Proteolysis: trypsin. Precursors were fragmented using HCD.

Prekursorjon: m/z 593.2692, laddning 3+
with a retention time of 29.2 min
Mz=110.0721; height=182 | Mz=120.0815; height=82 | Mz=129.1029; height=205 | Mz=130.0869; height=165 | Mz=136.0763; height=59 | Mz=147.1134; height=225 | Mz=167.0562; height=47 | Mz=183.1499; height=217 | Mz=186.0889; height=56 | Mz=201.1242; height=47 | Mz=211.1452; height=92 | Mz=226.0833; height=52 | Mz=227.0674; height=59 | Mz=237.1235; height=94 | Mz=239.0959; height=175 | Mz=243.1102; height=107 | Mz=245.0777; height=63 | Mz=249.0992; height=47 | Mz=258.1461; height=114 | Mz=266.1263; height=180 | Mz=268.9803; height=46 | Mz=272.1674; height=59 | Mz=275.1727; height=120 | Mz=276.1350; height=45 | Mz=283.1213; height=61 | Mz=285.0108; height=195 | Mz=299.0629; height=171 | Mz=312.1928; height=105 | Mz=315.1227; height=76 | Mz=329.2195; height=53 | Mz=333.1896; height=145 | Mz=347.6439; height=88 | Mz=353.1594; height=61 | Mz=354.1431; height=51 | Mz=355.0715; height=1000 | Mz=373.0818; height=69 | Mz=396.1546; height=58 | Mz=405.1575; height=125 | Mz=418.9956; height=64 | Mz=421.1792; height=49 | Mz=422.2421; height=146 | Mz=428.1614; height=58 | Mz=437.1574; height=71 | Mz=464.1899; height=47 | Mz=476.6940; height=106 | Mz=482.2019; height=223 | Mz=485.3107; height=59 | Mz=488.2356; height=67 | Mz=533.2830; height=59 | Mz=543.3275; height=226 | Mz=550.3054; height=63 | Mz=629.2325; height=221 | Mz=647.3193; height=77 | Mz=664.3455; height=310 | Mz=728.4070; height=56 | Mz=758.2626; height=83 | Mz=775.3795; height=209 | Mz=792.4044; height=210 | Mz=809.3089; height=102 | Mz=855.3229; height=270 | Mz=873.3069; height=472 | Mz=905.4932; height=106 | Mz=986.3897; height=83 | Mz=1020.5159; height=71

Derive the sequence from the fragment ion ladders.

Charge 3+ and m/z 593.2692 put the neutral mass of the precursor at 1776.786 Da.

y ladder (C-terminus first), start = water + proton (19.018):
y1 147.1134: +128.0956 = K
y2 275.1727: +128.0593 = Q
y3 422.2421: +147.0694 = F
y4 550.3054: +128.0633 = Q
y5 664.3455: +114.0401 = N
y6 792.4044: +128.0589 = Q
y7 905.4932: +113.0888 = L/I
y8 1020.5159: +115.0227 = D
From the final y ion to the full peptide (MH+): 757.28 = a stretch of undetermined residues

b series, N-terminal residue first, counted from a proton (1.007):
b2 266.1263: +265.1190 = possibly H + Q (order not shown)
b3 353.1594: +87.0331 = S
b4 482.2019: +129.0425 = E
b5 629.2325: +147.0306 = M(+15.99)
b7 873.3069: +244.0744 = possibly D + E, or M(+15.99) + P (order not shown)
b8 986.3897: +113.0828 = L/I

The complement of y 1020.5159 lies 129.05 from b 629.2325: E

Sequence with mass gaps: [gap 265.1190]SEM[+15.9949]EDLQNQFQK. Any L could be I.

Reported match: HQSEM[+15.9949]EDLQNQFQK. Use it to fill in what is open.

The gap of 265.1190 is HQ, calculated 265.117.
Peptide mass: 1776.774 Da (calculated).

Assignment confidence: secure, 99%
Fragment annotation: 110.0721 immonium H, 120.0815 immonium F, 129.1029 y1-H2O+, 130.0869 y1-NH3+, 147.1134 y1+, 227.0674 internal ED-H2O, 243.1102 internal QN, 245.0777 internal ED, 249.0992 b2-NH3+, 258.1461 y2-NH3+, 266.1263 b2+, 275.1727 y2+, 276.1350 internal QF, 315.1227 b5++, 353.1594 b3+, 422.2421 y3+, 437.1574 b7++, 464.1899 b4-H2O+, 482.2019 b4+, 550.3054 y4+, 629.2325 b5+, 647.3193 y5-NH3+, 664.3455 y5+, 775.3795 y6-NH3+, 792.4044 y6+, 809.3089 b7-CH4SO+, 873.3069 b7+, 905.4932 y7+, 986.3897 b8+, 1020.5159 y8+